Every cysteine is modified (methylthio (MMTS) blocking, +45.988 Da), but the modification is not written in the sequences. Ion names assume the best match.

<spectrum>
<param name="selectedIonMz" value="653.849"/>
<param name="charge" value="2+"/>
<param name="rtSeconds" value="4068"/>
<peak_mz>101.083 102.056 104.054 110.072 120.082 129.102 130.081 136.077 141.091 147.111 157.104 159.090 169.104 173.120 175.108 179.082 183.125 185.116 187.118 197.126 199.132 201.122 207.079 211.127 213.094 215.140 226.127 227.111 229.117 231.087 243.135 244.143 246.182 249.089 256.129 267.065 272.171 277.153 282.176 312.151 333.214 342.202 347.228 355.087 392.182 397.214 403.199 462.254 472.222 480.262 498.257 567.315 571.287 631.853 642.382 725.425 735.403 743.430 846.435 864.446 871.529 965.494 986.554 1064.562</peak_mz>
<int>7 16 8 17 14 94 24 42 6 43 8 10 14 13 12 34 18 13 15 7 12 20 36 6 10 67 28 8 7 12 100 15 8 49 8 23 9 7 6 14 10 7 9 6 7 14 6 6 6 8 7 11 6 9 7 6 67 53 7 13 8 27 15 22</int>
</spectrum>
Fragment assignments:
- y1 +K, 147.111
- y2 +V, 246.182
- y3 +S, 333.214
- y5 +SF, 567.315
- y7 +PA, 735.403
- y8 +E, 864.446
- y9 +T, 965.494
- y10 +V, 1064.562
- b2 +IE, 243.135
- b3 +V, 342.202
- y1-H2O, 129.102
- y8-H2O, 846.435
- a2, 215.140
- int. PAS, 256.129
- int. PASF, 403.199
- E immonium, 102.056
- F immonium, 120.082
Top hit: IEVTEPASFSVK (near certain, 99%)
Elemental formula: C59H95N13O20
Calculated monoisotopic mass: 1305.6816 Da
Intensity explained: 43%
Protein match: Single-stranded DNA binding protein Ssb-like OB fold domain-containing protein (LOC102603706, M1D248)
Position in protein: 102-113
Precursor neutral mass: 1305.683 Da

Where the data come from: Sample organism: Solanum tuberosum. The enzyme used for digestion was trypsin. Instrument = Q Exactive.